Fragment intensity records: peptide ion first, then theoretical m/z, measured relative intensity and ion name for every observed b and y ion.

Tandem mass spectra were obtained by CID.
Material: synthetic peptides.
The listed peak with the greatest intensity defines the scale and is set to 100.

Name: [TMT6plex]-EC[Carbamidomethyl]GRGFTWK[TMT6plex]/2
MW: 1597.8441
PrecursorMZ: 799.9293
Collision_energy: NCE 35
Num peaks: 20
359.213 9 b1
376.276 100 y1
512.300 2 y6 2+
519.243 6 b2
540.811 3 y7 2+
562.355 17 y2
576.265 5 b3
612.295 8 b8 2+
620.827 81 y8 2+
663.403 9 y3
732.366 20 b4
789.388 3 b5
810.471 5 y4
867.493 42 y5
936.456 5 b6
1023.594 2 y6
1037.504 6 b7
1080.615 6 y7
1223.583 88 b8
1240.646 18 y8

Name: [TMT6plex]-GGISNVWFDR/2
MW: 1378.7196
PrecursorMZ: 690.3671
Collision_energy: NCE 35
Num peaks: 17
287.192 6 b1
290.146 3 y2
344.213 12 b2
437.214 7 y3
457.297 18 b3
544.329 9 b4
623.294 16 y4
658.372 44 b5
722.362 9 y5
757.441 79 b6
836.405 7 y6
923.437 23 y7
943.520 39 b7
1036.521 5 y8
1090.588 14 b8
1093.542 8 y9
1205.615 100 b9

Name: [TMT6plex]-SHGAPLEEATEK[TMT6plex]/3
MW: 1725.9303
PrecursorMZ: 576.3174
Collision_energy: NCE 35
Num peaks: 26
291.664 2 b4 2+
303.687 2 y3 2+
340.190 6 b5 2+
376.276 38 y1
396.732 6 b6 2+
403.727 1 y5 2+
454.261 3 b2
461.253 31 b7 2+
468.248 2 y6 2+
505.318 36 y2
511.283 6 b3
524.790 2 y7 2+
525.775 62 b8 2+
561.293 100 b9 2+
582.320 22 b4
606.366 49 y3
611.817 28 b10 2+
676.338 29 b11 2+
677.403 21 y4
679.372 1 b5
792.457 5 b6
806.446 10 y5
921.499 5 b7
935.488 5 y6
1050.542 3 b8
1121.579 1 b9

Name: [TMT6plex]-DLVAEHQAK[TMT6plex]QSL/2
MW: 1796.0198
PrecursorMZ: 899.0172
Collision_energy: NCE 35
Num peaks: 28
345.197 51 b1
447.748 3 b6 2+
452.277 3 y6 2+
458.281 37 b2
511.777 4 b7 2+
520.806 7 y7 2+
547.296 2 b8 2+
557.350 56 b3
585.327 5 y8 2+
620.846 10 y9 2+
628.387 36 b4
670.380 5 y10 2+
704.450 22 y4
725.925 100 b9 2+
726.922 63 y11 2+
757.429 73 b5
775.488 56 y5
789.954 81 b10 2+
833.470 44 b11 2+
903.546 5 y6
1022.547 27 b7
1040.605 71 y7
1093.584 14 b8
1169.648 35 y8
1240.685 66 y9
1339.753 18 y10
1450.842 2 b9
1452.837 29 y11

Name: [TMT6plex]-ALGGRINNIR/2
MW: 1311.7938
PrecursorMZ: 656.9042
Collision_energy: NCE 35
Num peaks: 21
288.203 20 y2
301.207 40 b1
342.721 13 b5 2+
402.246 13 y3
414.291 27 b2
456.285 13 b7 2+
471.313 20 b3
506.804 13 y9 2+
513.306 33 b8 2+
516.289 27 y4
528.334 13 b4
569.848 80 b9 2+
629.373 60 y5
684.435 20 b5
797.519 7 b6
842.495 7 y7
899.517 13 y8
911.562 13 b7
1012.601 13 y9
1025.605 27 b8
1138.689 100 b9

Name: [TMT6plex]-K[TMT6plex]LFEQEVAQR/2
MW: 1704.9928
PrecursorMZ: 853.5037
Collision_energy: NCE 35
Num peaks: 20
374.215 12 y3
473.283 59 y4
552.845 24 b5 2+
587.428 88 b1
602.326 24 y5
617.366 88 b6 2+
666.900 53 b7 2+
700.512 35 b2
702.419 71 b8 2+
730.384 76 y6
766.448 71 b9 2+
859.427 18 y7
976.623 100 b4
1006.495 47 y8
1104.682 76 b5
1119.579 76 y9
1233.724 71 b6
1332.793 35 b7
1403.830 24 b8
1531.888 82 b9

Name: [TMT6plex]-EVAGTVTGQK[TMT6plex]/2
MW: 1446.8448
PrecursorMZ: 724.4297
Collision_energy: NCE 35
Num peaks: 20
359.213 82 b1
376.276 37 y1
431.763 4 y6 2+
458.281 74 b2
504.334 12 y2
529.318 61 b3
545.327 1 y9 2+
561.356 54 y3
586.340 27 b4
662.403 93 y4
687.387 45 b5
761.472 40 y5
786.456 37 b6
862.520 28 y6
887.504 30 b7
919.541 92 y7
944.525 9 b8
990.578 100 y8
1072.584 26 b9
1089.646 62 y9

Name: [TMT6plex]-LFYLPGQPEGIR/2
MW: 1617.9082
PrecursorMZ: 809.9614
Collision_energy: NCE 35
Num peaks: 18
343.254 22 b1
345.224 12 y3
490.323 25 b2
571.320 13 y5
653.386 60 b3
699.378 2 y6
756.400 6 y7
766.470 76 b4
853.453 100 y8
863.523 1 b5
920.544 4 b6
966.537 28 y9
1048.603 24 b7
1129.600 33 y10
1274.698 9 b9
1276.668 43 y11
1331.720 2 b10
1444.804 5 b11

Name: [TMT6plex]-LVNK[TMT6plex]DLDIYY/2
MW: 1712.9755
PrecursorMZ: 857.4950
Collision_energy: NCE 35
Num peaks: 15
343.254 3 b1
442.323 2 b2
514.829 29 b5 2+
556.366 1 b3
571.371 5 b6 2+
579.816 3 y7 2+
628.884 100 b7 2+
685.426 41 b8 2+
766.958 41 b9 2+
1028.651 3 b5
1158.624 1 y7
1256.761 2 b7
1272.667 3 y8
1369.846 2 b8
1371.736 3 y9

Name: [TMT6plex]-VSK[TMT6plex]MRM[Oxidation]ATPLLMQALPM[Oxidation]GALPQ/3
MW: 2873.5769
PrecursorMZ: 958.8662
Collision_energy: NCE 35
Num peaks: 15
690.399 1 b8 2+
729.360 8 y7
795.467 2 b10 2+
842.444 1 y8
852.009 3 b11 2+
917.529 4 b12 2+
981.559 4 b13 2+
1017.077 12 b14 2+
1041.540 6 y10
1073.619 38 b15 2+
1195.663 2 b17 2+
1224.174 1 b18 2+
1259.693 16 b19 2+
1285.664 6 y12
1316.235 100 b20 2+

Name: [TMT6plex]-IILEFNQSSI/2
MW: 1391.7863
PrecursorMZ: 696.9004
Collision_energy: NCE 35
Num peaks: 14
219.134 8 y2
306.166 15 y3
343.254 69 b1
434.225 15 y4
456.338 46 b2
548.267 69 y5
569.422 85 b3
824.378 38 y7
845.533 100 b5
937.463 31 y8
959.576 31 b6
1050.547 23 y9
1087.635 77 b7
1174.667 46 b8

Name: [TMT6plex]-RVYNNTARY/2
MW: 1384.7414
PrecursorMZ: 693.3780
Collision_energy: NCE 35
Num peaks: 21
338.182 4 y2
369.680 2 y6 2+
381.727 1 b4 2+
386.271 8 b1
409.219 2 y3
438.748 2 b5 2+
451.212 3 y7 2+
485.340 6 b2
489.272 5 b6 2+
510.267 3 y4
524.790 10 b7 2+
602.841 100 b8 2+
624.310 3 y5
648.403 8 b3
738.353 3 y6
762.446 3 b4
876.489 3 b5
901.416 6 y7
977.537 3 b6
1000.485 20 y8
1048.574 8 b7

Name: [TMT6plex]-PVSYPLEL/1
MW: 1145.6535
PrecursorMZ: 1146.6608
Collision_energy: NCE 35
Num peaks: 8
426.291 26 b2
471.281 2 y4
513.323 45 b3
634.345 2 y5
676.387 96 b4
773.440 6 b5
886.524 26 b6
1015.566 100 b7